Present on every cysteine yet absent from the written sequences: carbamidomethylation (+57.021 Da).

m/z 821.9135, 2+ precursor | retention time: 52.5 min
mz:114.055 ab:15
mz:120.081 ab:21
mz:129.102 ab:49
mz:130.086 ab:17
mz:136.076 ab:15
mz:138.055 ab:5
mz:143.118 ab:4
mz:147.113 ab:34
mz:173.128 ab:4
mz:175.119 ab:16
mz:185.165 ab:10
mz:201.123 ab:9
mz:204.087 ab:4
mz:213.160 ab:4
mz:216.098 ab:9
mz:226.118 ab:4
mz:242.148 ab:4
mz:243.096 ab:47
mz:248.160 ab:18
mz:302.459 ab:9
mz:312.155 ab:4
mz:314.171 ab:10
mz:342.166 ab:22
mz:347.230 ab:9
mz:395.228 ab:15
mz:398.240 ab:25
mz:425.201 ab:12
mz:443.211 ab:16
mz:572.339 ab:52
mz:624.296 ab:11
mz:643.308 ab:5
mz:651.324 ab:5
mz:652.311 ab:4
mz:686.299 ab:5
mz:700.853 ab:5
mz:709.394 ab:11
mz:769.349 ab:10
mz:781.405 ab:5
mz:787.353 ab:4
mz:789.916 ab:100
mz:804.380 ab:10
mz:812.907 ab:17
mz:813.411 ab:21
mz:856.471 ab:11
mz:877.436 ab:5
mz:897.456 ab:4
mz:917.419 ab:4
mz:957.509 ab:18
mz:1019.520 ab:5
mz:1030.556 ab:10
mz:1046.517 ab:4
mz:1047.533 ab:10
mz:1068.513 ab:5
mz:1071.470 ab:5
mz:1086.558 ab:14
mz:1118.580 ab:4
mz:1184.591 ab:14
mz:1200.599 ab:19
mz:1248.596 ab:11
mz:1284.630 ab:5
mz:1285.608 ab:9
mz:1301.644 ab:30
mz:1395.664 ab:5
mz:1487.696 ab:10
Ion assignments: 147.113 [y1 +K], 347.230 [y3 +SI], 572.339 [y5 +PQ], 709.394 [y6 +H], 856.471 [y7 +F], 957.509 [y8 +T], 1086.558 [y9 +E], 1200.599 [y10 +N], 1301.644 [y11 +T], 651.324 [y11²⁺], 700.853 [y12²⁺ +V], 114.055 [b1 +[+42.0106]-A], 243.096 [b2 +E], 342.166 [b3 +V], 443.211 [b4 +T], 686.299 [b6 +NE], 787.353 [b7 +T], 1071.470 [b9 +FH], 129.102 [y1-H2O], 130.086 [y1-NH3], 1284.630 [y11-NH3], 425.201 [b4-H2O], 769.349 [b7-H2O], 314.171 [a3], 812.907 [precursor-H2O²⁺], 173.128 [int. VT-CO], 201.123 [int. VT], 216.098 [int. TN], 226.118 [int. PQ], 120.081 [imm F], 813.411 [precursor-H2O²⁺ isotope]
Proposed sequence: [+42.0106]-AEVTNETFHPQSIK (90%)
Elemental formula: C72H111N19O25
Matched intensity: 58%
Backbone bonds with an ion: 11 of 13
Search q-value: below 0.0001
Residues whose order the peaks leave open: P10-Q11, S12-I13
Probable second peptide in the scan: VIRDFM[+15.9949]IQGGDFTK, 2+, precursor 821.92. Ions: 213.160 [b2], 248.160 [y2], 395.228 [y3], 624.296 [y6], 1248.596 [b11], 1395.664 [b12]

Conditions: The sample under study is from Nasonia vitripennis. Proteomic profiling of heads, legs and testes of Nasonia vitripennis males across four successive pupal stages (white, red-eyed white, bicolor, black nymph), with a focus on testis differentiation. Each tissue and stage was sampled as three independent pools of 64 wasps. Protease: trypsin. Instrument for these spectra: Q Exactive HF.